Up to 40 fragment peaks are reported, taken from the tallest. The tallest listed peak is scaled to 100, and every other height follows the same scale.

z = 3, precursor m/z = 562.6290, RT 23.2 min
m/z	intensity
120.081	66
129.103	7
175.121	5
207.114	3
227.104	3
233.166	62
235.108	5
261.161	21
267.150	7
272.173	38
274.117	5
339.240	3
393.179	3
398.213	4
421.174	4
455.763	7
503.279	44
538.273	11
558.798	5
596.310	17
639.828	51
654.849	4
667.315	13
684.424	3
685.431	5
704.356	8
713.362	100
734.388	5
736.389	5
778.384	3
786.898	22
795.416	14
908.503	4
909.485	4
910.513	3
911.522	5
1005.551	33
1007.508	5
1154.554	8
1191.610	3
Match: no confident match
Measured neutral mass: 1684.865 Da

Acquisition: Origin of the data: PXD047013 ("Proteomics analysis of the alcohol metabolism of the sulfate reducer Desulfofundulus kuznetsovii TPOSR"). Source organism: Desulfofundulus sp. TPOSR. The sample: strain: TPOSR (DSM 110707); genome: GCF_011393055.1; material: cells; treatment: lactate (20 mM) as electron donor; time: mid-exponential phase. Proteolytic enzyme: trypsin. For these measurements the instrument was Orbitrap Exploris 480 and fragmentation was done by HCD.